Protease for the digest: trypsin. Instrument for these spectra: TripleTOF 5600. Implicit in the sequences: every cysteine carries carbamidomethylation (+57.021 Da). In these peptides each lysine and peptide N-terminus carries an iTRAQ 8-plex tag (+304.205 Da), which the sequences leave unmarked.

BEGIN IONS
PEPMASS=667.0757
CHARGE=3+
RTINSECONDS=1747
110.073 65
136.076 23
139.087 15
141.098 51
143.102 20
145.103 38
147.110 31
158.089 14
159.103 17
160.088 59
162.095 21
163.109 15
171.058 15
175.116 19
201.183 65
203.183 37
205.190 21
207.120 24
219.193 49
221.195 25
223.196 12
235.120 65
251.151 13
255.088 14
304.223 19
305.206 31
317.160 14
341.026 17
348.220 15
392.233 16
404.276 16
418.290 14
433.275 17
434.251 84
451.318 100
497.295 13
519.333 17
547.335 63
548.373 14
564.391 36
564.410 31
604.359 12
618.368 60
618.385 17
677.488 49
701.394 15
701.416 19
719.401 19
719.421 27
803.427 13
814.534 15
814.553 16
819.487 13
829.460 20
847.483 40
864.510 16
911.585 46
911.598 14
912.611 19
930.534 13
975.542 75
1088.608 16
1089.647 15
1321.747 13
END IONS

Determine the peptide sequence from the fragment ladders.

Neutral mass 1998.205 Da (precursor m/z 667.0757, 3+).

The y-ion series, read from the C-terminus, with a start of 19.018 (water plus a proton):
y1 451.318: +432.300 = K(+304.21)
y2 564.410: +113.092 = L/I
y3 677.488: +113.078 = L/I
y4 814.553: +137.065 = H
y5 911.598: +97.045 = P
The whole peptide (MH+) lies 1087.61 above the last y ion, matching a stretch that the mass alone does not identify

Here is the b series, read from the N-terminus and starting from a proton (1.007):
b1 434.251: +433.244 = E with the terminal +304.21
b2 547.335: +113.084 = L/I
b3 618.385: +71.050 = A
b4 719.421: +101.036 = T
b5 847.483: +128.062 = Q
b6 975.542: +128.059 = Q
b7 1088.608: +113.066 = L/I

Match = ELATQQLPHLLK, mass (calc.) = 1998.209 Da. The steps do not tell L from I, so the letters chosen there are not shown by the ladders.

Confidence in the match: 0.99
Peak annotations: 110.07 [immonium H], 434.25 [b1], 451.32 [y1], 547.34 [b2], 564.41 [y2], 618.39 [b3], 677.49 [y3], 701.42 [b4-H2O], 719.42 [b4], 814.55 [y4], 819.49 [a5], 829.46 [b5-H2O], 847.48 [b5], 911.60 [y5], 975.54 [b6], 1088.61 [b7]